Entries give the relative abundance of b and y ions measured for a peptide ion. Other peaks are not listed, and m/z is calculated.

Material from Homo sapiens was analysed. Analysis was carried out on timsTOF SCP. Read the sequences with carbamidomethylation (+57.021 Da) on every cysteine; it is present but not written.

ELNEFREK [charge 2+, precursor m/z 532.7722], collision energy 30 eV
243.134 354 b2
276.155 219 y2
432.257 284 y3
486.219 387 b4
579.325 704 y4
633.288 200 b5
708.367 230 y5
789.389 288 b6
822.410 999 y6
918.432 182 b7

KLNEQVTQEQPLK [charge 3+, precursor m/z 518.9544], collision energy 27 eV
307.169 878 b5++
357.250 597 y3
407.227 719 b7++
422.232 708 y7++
471.766 523 y8++
485.272 999 b4
485.308 423 y4
535.777 48 b9++
613.330 925 b5
614.351 629 y5
712.399 597 b6
742.409 983 y6
843.457 391 y7
941.505 656 b8
942.525 465 y8

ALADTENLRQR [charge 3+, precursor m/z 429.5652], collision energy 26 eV
343.706 12 y5++
458.752 188 y7++
516.265 264 y8++
551.784 999 y9++
608.326 166 y10++
686.406 125 y5
1031.523 101 y8
1215.644 12 y10

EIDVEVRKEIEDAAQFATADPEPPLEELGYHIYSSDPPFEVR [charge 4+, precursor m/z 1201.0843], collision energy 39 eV
274.187 999 y2
358.161 467 b3
744.404 305 y6
936.971 590 b16++
972.489 519 b17++
1116.045 603 b20++
1196.558 143 y10

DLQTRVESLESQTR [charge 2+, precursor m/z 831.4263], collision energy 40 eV
357.177 489 b3
404.225 999 y3
491.257 72 y4
620.300 604 y5
820.416 611 y7
949.458 575 y8

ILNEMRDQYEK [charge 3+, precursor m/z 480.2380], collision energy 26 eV
276.155 151 y2
284.142 82 y4++
439.219 77 y3
485.227 163 y7++
549.748 210 y8++
567.277 188 y4
582.279 96 b9++
606.769 910 y9++
663.311 999 y10++
682.304 197 y5
838.405 89 y6
969.446 145 y7
1098.488 123 y8
1163.551 88 b9

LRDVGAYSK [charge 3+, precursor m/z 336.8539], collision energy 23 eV
270.192 726 b2
385.219 999 b3
397.208 683 y3
468.245 512 y4
484.288 512 b4
525.267 666 y5
541.309 495 b5
775.410 828 b7

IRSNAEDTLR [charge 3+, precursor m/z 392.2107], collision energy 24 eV
270.192 641 b2
288.203 579 y2
357.224 505 b3
389.251 999 y3
471.267 573 b4
504.278 904 y4
531.270 562 y9++
542.305 899 b5
633.320 431 y5
786.374 384 b7

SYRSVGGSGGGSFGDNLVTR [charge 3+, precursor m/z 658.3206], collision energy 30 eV
276.167 616 y2
375.235 896 y3
407.204 528 b3
454.715 399 b10++
461.243 797 y8++
483.225 600 b11++
488.319 579 y4
504.759 662 y9++
526.741 719 b12++
561.781 440 y11++
593.304 549 b5
600.276 761 b13++
602.362 999 y5
628.786 471 b14++
633.807 595 y13++
650.326 595 b6
707.347 575 b7
717.389 471 y6
774.410 725 y7
794.379 342 b8
851.401 321 b9
908.422 228 b10
921.479 368 y8
965.444 223 b11
1008.511 456 y9
1052.476 47 b12
1122.554 274 y11

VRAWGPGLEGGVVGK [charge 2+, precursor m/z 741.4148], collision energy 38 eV
303.203 838 y3
327.214 542 b3
459.293 957 y5
513.293 584 b4
516.314 999 y6
570.315 432 b5
645.357 686 y7
758.441 525 y8
837.473 457 b8
912.515 779 y10
966.516 237 b9
969.536 626 y11
1023.537 550 b10
1080.558 474 b11
1155.616 440 y12
1179.627 593 b12
1278.695 76 b13

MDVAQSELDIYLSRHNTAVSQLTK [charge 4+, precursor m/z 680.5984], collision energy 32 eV
247.075 487 b2
338.205 55 y6++
346.143 810 b3
417.180 761 b4
545.239 420 b5
576.335 999 y5
671.365 810 y12++
675.404 469 y6
761.313 512 b7
809.439 597 y14++
847.488 329 y8
865.981 554 y15++
923.495 603 y16++
936.949 737 b16++
961.531 445 y9
980.037 810 y17++
989.424 323 b9
1044.558 566 y18++
1152.103 360 y20++

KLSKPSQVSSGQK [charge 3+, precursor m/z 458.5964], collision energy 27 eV
329.218 504 b3
367.196 858 y7++
419.225 699 y4
434.766 548 b8++
506.257 760 y5
605.325 999 y6
623.344 504 y12++
733.384 628 y7
820.416 398 y8
917.469 115 y9

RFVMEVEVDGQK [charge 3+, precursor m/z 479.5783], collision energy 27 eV
275.171 165 y2
304.177 131 b2
332.168 119 b5++
332.193 501 y3
338.169 135 y6++
387.703 203 y7++
403.245 708 b3
447.220 449 y4
534.286 557 b4
546.288 861 y5
663.328 999 b5
675.331 744 y6
762.397 563 b6
774.399 300 y7
891.439 257 b7
903.442 104 y8
990.508 84 b8

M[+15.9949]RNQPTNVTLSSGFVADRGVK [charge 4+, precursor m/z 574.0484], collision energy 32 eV
273.626 626 b4++
372.677 580 b6++
418.187 999 b3
429.698 504 b7++
459.304 399 y4
474.767 641 y9++
479.232 565 b8++
518.283 525 y10++
546.245 732 b4
561.799 999 y11++
574.331 469 y5
618.341 535 y12++
645.368 348 y6
668.865 812 y13++
718.399 474 y14++
744.346 257 b6
744.436 389 y7
775.420 444 y15++
858.389 363 b7
874.471 474 y17++
891.505 530 y8
938.500 293 y18++
948.526 333 y9
1035.558 61 y10
1058.505 91 b9
1122.590 540 y11
1171.589 272 b10
1235.674 262 y12